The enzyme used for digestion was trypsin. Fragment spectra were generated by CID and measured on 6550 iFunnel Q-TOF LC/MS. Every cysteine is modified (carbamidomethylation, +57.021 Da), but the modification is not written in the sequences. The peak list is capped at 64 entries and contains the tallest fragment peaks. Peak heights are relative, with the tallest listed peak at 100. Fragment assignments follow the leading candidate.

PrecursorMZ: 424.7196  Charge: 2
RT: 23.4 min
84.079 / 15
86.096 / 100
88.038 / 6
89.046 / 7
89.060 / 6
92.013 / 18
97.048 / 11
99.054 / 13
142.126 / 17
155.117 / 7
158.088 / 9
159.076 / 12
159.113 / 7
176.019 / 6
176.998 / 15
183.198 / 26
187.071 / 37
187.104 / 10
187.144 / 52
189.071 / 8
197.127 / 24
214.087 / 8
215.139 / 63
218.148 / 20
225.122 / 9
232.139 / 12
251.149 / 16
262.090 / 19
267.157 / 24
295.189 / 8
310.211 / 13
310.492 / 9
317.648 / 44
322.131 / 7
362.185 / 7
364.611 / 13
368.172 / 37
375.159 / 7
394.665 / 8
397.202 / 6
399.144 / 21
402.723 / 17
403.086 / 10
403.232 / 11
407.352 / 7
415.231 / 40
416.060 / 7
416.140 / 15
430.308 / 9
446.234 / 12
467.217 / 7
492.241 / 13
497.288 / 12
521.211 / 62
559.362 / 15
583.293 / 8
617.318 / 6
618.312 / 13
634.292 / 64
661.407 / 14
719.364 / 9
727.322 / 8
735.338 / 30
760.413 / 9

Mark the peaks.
{"imm L/I": 86.096, "y5": 634.292, "b2": 215.139, "y4": 521.211, "a2": 187.144, "y5^2": 317.648, "y6^2": 368.172, "internal EG": 187.071, "y6": 735.338, "b2-H2O": 197.127, "b3-H2O": 310.211, "internal EG-CO": 159.076, "y2": 232.139, "y1-NH3": 158.088}

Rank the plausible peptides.
LTICEGR
How sure: fairly high

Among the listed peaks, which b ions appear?
b2.